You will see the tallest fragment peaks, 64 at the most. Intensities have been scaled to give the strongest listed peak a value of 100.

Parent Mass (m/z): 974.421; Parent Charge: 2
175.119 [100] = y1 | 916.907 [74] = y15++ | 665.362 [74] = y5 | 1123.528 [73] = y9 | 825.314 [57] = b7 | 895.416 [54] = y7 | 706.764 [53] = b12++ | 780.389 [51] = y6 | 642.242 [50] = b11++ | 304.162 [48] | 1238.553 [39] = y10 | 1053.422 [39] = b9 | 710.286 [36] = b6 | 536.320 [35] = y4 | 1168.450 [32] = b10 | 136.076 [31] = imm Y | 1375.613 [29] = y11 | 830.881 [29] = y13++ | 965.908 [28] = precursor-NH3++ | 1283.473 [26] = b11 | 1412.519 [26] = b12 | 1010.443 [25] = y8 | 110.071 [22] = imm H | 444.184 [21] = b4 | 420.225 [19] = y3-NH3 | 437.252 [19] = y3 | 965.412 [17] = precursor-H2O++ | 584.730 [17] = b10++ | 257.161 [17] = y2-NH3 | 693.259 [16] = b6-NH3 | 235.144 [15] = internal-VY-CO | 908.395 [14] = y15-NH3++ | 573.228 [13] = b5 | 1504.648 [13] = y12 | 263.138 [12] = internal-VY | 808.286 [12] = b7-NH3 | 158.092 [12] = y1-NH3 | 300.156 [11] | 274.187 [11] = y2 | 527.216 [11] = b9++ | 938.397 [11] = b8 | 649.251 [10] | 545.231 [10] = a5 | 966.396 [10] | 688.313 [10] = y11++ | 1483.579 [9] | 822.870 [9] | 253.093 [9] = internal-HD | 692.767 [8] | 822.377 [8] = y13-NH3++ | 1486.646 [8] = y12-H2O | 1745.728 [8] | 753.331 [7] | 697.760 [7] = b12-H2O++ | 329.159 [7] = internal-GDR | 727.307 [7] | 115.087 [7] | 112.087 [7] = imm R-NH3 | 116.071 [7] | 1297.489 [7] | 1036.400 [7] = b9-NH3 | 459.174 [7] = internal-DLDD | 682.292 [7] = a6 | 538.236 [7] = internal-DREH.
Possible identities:
1. DGDREHDLDDDEVYVR (99%)
Mods: none | Molecular formula: C79H118N24O34 | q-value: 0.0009 | Taxon: Haloferax volcanii | Specificity: one end was not made by the enzyme | Order taken from the database: G2-D3

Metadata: Sample origin: Haloferax volcanii. Digestion: trypsin. Instrument: LTQ Orbitrap Velos (fragmentation by HCD).